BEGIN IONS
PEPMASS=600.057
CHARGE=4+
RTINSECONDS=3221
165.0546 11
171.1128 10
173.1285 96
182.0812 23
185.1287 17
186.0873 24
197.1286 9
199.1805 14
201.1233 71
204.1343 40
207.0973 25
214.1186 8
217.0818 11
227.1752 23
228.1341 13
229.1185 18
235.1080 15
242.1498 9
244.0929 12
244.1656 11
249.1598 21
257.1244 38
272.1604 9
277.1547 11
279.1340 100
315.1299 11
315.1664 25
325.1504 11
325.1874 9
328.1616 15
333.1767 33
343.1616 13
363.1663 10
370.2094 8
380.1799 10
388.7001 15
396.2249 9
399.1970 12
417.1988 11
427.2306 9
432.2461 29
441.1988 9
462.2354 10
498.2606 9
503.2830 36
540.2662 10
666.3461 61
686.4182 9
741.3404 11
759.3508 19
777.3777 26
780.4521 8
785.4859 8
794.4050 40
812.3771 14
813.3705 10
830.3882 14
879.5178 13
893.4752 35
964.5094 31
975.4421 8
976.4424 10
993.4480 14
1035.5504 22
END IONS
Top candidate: SLTDVNEAYLAGQAAVQYAVEGK 99%
Elemental formula: C105H165N27O37 | Monoisotopic mass: 2396.1860 Da | Matched intensity: 74% | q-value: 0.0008 | Cleavage: one end was not made by the enzyme
Identified fragments: 171.1128 internal AV; 173.1285 a2+; 185.1287 internal LA; 186.0873 internal GQ; 201.1233 b2+; 204.1343 y2+; 214.1186 internal VN; 217.0818 internal TD; 228.1341 internal VQ; 229.1185 internal VE; 235.1080 internal AY; 242.1498 internal LAG; 244.0929 internal NE; 249.1598 internal YL-CO; 257.1244 internal AGQ; 277.1547 internal YL; 315.1299 internal NEA; 315.1664 y3-H2O+; 325.1504 internal VNE-H2O; 328.1616 internal AGQA; 333.1767 y3+; 343.1616 internal VNE; 363.1663 internal QYA; 370.2094 internal LAGQ; 388.7001 y7-H2O++; 417.1988 b4+; 432.2461 y4+; 462.2354 internal AVQY; 498.2606 b5-H2O+; 503.2830 y5+; 666.3461 y6+; 741.3404 b7-H2O+; 759.3508 b7+; 777.3777 y7-NH3+; 794.4050 y7+; 812.3771 b8-H2O+; 813.3705 b8-NH3+; 830.3882 b8+; 893.4752 y8+; 964.5094 y9+; 975.4421 b9-H2O+; 993.4480 b9+; 1035.5504 y10+

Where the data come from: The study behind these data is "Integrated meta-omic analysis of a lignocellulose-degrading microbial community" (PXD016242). The sample: organism: SEM1b microbial consortium (Ruminiclostridium thermocellum, Coprothermobacter proteolyticus, Methanothermobacter thermautotrophicus and others); material: cells from culture; medium: spruce cellulose medium; time: 38 h. Protease: trypsin. These are HCD spectra acquired on Q Exactive.